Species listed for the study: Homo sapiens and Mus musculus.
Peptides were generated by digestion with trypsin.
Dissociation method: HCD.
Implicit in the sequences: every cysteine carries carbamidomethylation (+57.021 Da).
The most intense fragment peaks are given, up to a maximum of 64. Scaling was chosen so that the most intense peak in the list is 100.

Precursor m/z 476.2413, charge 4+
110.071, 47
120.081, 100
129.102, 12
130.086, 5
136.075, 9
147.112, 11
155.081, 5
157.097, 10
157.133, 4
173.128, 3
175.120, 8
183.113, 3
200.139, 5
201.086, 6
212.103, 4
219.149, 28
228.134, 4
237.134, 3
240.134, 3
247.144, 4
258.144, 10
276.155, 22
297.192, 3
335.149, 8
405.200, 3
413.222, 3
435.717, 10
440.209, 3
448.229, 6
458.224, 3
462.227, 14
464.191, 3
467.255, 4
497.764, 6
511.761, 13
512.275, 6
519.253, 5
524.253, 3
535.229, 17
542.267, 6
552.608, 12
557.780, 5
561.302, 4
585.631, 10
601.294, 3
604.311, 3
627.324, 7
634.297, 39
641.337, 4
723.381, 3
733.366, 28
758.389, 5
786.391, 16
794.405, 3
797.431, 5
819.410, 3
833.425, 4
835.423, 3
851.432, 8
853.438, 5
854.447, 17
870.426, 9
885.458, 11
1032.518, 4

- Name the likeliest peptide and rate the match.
  FVNRSPSPFHVVAECR
ID confidence: 99%

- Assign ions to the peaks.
  175.120 = y1, 335.149 = y2, 464.191 = y3, 535.229 = y4, 634.297 = y5, 733.366 = y6, 870.426 = y7, 435.717 = y7^2, 557.780 = y9^2, 601.294 = y10^2, 552.608 = y14^3, 585.631 = y15^3, 247.144 = b2, 885.458 = b8, 1032.518 = b9, 819.410 = y14-H2O^2, 219.149 = a2, 201.086 = internal AE, 237.134 = internal HV, 110.071 = imm H, 120.081 = imm F

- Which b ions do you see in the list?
  b2, b8 and b9.